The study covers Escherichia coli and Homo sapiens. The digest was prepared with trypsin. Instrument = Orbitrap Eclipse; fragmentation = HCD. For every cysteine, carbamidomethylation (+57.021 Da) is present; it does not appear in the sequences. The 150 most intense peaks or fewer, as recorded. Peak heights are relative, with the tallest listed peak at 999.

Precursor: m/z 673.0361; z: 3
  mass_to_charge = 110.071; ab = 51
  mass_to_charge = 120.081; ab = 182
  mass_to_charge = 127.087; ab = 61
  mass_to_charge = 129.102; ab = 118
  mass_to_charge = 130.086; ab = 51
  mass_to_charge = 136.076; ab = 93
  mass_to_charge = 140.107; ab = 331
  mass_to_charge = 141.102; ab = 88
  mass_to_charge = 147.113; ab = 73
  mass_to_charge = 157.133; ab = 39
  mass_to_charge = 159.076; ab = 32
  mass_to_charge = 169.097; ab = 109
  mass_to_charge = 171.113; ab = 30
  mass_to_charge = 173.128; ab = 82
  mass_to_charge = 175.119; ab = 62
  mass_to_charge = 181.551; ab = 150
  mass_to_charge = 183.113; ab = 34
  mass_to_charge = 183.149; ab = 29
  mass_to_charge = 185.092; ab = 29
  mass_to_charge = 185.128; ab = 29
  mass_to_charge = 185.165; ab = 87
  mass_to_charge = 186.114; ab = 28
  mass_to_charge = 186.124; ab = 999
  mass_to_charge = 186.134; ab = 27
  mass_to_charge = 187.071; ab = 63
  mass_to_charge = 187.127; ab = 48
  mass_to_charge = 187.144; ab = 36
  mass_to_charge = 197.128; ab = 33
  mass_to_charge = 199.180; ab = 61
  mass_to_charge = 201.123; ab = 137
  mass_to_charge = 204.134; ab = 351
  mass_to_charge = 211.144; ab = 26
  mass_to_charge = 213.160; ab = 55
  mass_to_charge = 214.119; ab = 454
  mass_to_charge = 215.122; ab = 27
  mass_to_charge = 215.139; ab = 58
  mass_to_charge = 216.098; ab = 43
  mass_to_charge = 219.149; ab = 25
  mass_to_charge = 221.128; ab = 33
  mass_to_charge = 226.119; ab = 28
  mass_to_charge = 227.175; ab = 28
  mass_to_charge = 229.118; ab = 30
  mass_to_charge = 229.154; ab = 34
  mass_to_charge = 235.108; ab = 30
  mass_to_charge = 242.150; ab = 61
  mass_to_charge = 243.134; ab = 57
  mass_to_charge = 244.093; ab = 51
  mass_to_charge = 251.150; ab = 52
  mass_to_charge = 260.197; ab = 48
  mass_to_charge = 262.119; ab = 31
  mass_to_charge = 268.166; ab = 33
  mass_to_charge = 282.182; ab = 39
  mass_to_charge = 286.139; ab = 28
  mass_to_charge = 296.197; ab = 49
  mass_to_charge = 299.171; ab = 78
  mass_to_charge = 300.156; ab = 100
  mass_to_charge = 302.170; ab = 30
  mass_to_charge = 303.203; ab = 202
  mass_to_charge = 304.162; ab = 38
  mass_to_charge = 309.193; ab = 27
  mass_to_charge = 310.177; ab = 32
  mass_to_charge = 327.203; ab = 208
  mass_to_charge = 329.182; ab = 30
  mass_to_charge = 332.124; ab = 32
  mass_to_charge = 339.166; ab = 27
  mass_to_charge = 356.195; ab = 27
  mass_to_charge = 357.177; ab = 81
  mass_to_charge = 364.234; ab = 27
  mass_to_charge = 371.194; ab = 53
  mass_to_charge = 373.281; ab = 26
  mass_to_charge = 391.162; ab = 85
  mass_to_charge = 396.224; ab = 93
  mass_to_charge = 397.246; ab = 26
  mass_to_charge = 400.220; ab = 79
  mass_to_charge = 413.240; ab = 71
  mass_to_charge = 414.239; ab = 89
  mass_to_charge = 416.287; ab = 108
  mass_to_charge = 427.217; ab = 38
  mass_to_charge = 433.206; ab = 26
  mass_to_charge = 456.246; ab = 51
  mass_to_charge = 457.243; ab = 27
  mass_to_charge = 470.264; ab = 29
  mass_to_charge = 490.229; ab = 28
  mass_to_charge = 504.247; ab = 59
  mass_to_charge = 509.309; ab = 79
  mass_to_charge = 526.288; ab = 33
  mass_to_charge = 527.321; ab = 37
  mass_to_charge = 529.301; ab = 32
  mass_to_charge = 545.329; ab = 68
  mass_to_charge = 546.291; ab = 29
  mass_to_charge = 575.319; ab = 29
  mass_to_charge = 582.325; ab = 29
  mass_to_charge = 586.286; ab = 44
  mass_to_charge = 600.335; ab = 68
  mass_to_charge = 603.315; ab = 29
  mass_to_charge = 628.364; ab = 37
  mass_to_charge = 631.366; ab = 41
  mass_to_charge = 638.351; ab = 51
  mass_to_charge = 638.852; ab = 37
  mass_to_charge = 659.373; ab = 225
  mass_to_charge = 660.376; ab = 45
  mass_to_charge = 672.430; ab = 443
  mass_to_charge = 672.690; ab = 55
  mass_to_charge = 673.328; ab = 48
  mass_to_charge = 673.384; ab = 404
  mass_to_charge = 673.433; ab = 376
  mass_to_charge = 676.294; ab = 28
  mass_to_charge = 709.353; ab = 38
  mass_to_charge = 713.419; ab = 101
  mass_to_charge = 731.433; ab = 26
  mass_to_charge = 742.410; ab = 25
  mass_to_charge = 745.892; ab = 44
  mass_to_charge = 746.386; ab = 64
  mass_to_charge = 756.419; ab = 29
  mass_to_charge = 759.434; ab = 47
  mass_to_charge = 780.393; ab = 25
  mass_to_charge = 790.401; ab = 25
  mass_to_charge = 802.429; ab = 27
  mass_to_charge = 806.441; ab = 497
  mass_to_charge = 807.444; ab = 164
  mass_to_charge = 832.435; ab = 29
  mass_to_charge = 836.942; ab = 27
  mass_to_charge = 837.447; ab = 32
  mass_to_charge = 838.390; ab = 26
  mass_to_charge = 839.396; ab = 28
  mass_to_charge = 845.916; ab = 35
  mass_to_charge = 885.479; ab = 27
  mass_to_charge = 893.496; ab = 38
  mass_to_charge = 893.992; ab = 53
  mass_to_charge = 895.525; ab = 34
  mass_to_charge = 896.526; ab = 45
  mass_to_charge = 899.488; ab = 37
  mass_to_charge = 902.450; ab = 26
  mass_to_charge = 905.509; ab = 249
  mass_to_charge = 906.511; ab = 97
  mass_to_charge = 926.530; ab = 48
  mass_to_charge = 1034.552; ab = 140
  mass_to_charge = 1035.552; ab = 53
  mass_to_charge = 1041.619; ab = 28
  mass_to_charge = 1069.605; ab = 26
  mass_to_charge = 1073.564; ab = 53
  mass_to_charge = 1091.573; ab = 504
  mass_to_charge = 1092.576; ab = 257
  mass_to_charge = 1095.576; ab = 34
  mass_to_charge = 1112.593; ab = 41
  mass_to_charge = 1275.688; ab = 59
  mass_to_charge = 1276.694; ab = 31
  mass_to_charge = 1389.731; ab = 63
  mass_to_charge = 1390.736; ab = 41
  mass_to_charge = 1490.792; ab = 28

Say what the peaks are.
120.081 (F immonium), 129.102 (y1-H2O), 130.086 (y1-NH3), 147.113 (y1), 159.076 (GE-CO internal), 173.128 (LS-CO internal), 183.113 (LS-H2O internal), 185.165 (VL-CO internal), 186.124 (a2), 187.071 (GE internal), 187.127 (a2 M+1), 187.144 (LT-CO internal), 197.128 (LT-H2O internal), 201.123 (LS internal), 204.134 (y2), 213.160 (VL internal), 214.119 (b2), 215.122 (b2 M+1), 215.139 (LT internal), 216.098 (TN internal), 229.118 (EV internal), 242.150 (K[Propionyl]G internal), 243.134 (EL internal), 244.093 (NE internal), 262.119 (FN internal), 286.139 (GEV internal), 299.171 (NK[Propionyl] internal), 302.170 (SLT internal), 303.203 (y3), 309.193 (b3-H2O), 310.177 (b3-NH3), 327.203 (b3), 329.182 (LTN internal), 339.166 (NEL-H2O internal), 356.195 (NK[Propionyl]G internal), 357.177 (NEL internal), 371.194 (K[Propionyl]GE internal), 391.162 (FNE internal), 396.224 (b4-H2O), 400.220 (TNK[Propionyl] internal), 414.239 (b4), 416.287 (y4), 433.206 (GEVF internal), 456.246 (NELV internal), 457.243 (TNK[Propionyl]G internal), 470.264 (K[Propionyl]GEV internal), 490.229 (EVFN internal), 504.247 (FNEL internal), 509.309 (b5-H2O), 527.321 (b5), 545.329 (y5), 546.291 (y10^2), 628.364 (b6), 638.351 (y11^2), 638.852 (y11^2 M+1), 659.373 (y6), 660.376 (y6 M+1), 742.410 (b7), 745.892 (y13^2), 806.441 (y7), 807.444 (y7 M+1), 836.942 (y15-H2O^2), 837.447 (y15-NH3^2), 893.496 (y16-H2O^2), 893.992 (y16-H2O^2 M+1), 905.509 (y8), 906.511 (y8 M+1), 926.530 (b8), 1034.552 (y9), 1035.552 (y9 M+1), 1073.564 (y10-H2O), 1091.573 (y10), 1092.576 (y10 M+1), 1095.576 (b10-NH3), 1112.593 (b10), 1275.688 (y11), 1276.694 (y11 M+1), 1389.731 (y12), 1390.736 (y12 M+1), 1490.792 (y13)

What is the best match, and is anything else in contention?
NVLSLTNK[Propionyl]GEVFNELVGK (90%)

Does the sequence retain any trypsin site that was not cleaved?
None were missed.

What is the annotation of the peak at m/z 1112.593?
The identity of the m/z 1112.593 peak is b10: the first 10 residues (NVLSLTNKGE), charge 1+.

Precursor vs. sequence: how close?
Calc. m/z 673.0370, error -1.3 ppm.

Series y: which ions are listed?
y1, y2, y3, y4, y5, y6, y7, y8, y9, y10, y11, y12 and y13.